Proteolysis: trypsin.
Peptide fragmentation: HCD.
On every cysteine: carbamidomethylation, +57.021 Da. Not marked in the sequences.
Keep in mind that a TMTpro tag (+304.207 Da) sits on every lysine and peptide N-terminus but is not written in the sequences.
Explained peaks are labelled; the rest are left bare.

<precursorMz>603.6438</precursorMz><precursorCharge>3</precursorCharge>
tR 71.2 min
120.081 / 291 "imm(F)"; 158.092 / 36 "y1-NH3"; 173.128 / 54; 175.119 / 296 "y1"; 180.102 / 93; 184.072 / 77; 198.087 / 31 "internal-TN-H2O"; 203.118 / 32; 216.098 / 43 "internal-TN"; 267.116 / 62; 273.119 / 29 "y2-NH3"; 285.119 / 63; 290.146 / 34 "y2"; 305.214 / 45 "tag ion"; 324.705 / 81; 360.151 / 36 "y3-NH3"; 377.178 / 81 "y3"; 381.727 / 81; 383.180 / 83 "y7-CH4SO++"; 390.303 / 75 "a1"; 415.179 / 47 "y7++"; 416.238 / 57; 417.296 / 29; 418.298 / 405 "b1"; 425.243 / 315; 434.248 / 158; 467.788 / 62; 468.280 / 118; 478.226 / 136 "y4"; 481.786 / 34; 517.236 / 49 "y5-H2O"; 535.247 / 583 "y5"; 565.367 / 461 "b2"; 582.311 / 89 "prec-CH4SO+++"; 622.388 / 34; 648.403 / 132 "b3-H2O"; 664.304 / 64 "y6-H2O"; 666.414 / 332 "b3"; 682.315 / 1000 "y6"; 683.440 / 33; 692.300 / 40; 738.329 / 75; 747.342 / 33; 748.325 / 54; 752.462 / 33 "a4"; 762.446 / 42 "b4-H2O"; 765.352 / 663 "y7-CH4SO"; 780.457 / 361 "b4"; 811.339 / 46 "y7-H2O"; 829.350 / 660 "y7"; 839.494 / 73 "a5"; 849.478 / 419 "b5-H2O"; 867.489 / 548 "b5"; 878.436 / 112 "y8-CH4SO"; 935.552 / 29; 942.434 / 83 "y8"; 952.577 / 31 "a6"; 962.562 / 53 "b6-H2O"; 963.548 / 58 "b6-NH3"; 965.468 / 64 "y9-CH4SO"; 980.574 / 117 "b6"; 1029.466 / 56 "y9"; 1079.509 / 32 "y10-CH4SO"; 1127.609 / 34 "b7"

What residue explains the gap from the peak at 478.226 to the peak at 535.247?
The peaks are 57.021 apart, matching glycine (G) with residue mass 57.021.

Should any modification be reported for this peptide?
Yes. What should be reported: oxidation on M7.

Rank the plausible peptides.
IFTNSLM(ox)FGTSDR - 0.99

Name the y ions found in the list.
y1, y2, y3, y4, y5, y6, y7, y8 and y9.

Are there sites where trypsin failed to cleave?
No.